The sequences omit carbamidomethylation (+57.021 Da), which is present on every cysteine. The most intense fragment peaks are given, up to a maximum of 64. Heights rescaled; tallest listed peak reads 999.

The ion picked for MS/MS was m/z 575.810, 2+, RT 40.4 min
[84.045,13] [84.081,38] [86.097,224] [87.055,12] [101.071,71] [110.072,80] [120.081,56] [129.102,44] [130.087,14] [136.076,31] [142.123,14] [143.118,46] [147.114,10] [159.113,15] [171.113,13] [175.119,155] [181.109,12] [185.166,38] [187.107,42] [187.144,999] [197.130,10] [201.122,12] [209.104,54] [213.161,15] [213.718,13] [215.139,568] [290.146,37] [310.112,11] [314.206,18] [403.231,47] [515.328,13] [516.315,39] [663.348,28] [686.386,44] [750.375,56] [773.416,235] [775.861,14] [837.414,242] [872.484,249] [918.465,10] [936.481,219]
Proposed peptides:
1. TLVSSM(+15.99)IIDR, probability 0.99
Theoretical neutral mass: 1149.6064 Da
Cleavages seen: 8 of 9
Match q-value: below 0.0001
Precursor neutral mass: 1149.605 Da
Residues the ladder does not order: T1-L2
Peaks accounted for:
[84.045,13](unassigned) [84.081,38](unassigned) [86.097,224](immonium L/I) [87.055,12](unassigned) [101.071,71](unassigned) [110.072,80](unassigned) [120.081,56](unassigned) [129.102,44](unassigned) [130.087,14](unassigned) [136.076,31](unassigned) [142.123,14](unassigned) [143.118,46](unassigned) [147.114,10](unassigned) [159.113,15](int VS-CO) [171.113,13](unassigned) [175.119,155](y(1)+) [181.109,12](unassigned) [185.166,38](int LV-CO) [187.107,42](int VS) [187.144,999](a(2)+) [197.130,10](b(2)-H2O+) [201.122,12](unassigned) [209.104,54](unassigned) [213.161,15](int LV) [213.718,13](unassigned) [215.139,568](b(2)+) [290.146,37](y(2)+) [310.112,11](unassigned) [314.206,18](b(3)+) [403.231,47](y(3)+) [515.328,13](unassigned) [516.315,39](y(4)+) [663.348,28](y(5)+) [686.386,44](y(6)-CH4SO+) [750.375,56](y(6)+) [773.416,235](y(7)-CH4SO+) [775.861,14](unassigned) [837.414,242](y(7)+) [872.484,249](y(8)-CH4SO+) [918.465,10](y(8)-H2O+) [936.481,219](y(8)+)

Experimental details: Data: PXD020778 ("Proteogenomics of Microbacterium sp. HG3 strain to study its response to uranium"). Biological source: Microbacterium sp. Recorded for this sample: strain: HG3. Protein digestion was performed with trypsin. Instrument used: Q Exactive HF.